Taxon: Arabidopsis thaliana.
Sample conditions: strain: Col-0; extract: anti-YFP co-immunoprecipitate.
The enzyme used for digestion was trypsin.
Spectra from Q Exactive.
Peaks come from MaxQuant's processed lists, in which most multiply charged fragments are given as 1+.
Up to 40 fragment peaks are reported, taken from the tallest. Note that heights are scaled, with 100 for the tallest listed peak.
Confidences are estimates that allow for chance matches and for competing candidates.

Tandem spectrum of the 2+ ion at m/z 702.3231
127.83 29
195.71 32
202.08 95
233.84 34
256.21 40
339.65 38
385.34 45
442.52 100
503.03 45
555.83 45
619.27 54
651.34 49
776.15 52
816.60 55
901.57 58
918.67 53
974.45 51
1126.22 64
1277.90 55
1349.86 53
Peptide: NSDLGNAIEDNNK (90%)
Mods: none
Molecular formula: C55H90N18O25
Calculated mass: 1402.6325 Da
Share of listed intensity explained: 19%
Precursor neutral mass: 1402.632 Da
Residues whose order the peaks leave open: N1-S2, D3-L4, G5-I8, E9-K13
Ion assignments: 619.27 y5, 974.45 y9, 202.08 b2